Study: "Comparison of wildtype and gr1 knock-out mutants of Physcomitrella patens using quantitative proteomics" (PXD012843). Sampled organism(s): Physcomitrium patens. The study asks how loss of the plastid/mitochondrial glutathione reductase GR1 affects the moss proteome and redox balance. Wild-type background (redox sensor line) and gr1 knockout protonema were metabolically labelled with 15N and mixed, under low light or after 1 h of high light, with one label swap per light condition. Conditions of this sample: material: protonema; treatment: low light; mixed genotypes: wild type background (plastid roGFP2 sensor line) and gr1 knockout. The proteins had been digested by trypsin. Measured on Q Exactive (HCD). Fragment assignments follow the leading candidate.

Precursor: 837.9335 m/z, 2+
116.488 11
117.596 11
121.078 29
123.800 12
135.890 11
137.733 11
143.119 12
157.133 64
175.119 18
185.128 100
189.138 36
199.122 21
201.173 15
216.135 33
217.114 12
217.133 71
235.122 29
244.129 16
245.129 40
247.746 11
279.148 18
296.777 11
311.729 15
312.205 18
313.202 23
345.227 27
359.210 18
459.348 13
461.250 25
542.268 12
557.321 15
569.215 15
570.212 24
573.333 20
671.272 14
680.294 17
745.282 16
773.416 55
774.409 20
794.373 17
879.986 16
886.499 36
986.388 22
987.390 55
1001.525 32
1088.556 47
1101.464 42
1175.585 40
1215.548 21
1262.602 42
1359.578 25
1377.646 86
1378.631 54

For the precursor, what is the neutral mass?
1673.852 Da, obtained as 2 × (m/z − 1.00728).

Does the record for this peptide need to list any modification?
The answer is no.

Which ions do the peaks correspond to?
[(157.13, "a2"), (175.12, "y1"), (185.13, "b2"), (345.23, "y3"), (573.33, "y5"), (773.42, "y7"), (886.50, "y8"), (1001.53, "y9"), (1088.56, "y10"), (1175.59, "y11"), (1377.65, "y13")]

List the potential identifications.
ALIDSSSDLAEEVGIR (secure)

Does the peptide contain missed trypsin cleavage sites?
Missed sites: 0.